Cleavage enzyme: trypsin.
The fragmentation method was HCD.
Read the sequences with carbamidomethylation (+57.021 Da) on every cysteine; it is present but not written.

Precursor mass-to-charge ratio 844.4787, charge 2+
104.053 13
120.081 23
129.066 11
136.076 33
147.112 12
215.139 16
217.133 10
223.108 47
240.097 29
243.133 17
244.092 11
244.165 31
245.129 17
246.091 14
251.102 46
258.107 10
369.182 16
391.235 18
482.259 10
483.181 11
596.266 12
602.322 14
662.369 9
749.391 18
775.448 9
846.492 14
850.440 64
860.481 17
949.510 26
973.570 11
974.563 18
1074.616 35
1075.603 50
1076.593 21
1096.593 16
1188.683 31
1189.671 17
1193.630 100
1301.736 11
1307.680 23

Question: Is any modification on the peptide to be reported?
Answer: None.

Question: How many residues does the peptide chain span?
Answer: Residue count: 16.

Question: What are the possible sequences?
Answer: LEGSILTQALTLATEK (0.99)

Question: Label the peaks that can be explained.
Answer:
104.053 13 ?
120.081 23 ?
129.066 11 ?
136.076 33 ?
147.112 12 y1
215.139 16 a2
217.133 10 ?
223.108 47 ?
240.097 29 ?
243.133 17 b2
244.092 11 ?
244.165 31 ?
245.129 17 ?
246.091 14 ?
251.102 46 ?
258.107 10 ?
369.182 16 b4-18
391.235 18 ?
482.259 10 b5-18
483.181 11 ?
596.266 12 ?
602.322 14 ?
662.369 9 y6
749.391 18 ?
775.448 9 y7
846.492 14 y8
850.440 64 ?
860.481 17 ?
949.510 26 ?
973.570 11 ?
974.563 18 y9
1074.616 35 ?
1075.603 50 y10
1076.593 21 ?
1096.593 16 ?
1188.683 31 y11
1189.671 17 ?
1193.630 100 ?
1301.736 11 ?
1307.680 23 ?

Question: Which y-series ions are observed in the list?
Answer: y1, y6, y7, y8, y9, y10 and y11.

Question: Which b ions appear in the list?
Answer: b2.

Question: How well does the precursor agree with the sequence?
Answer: +1.5 ppm, based on a calculated m/z of 844.4775.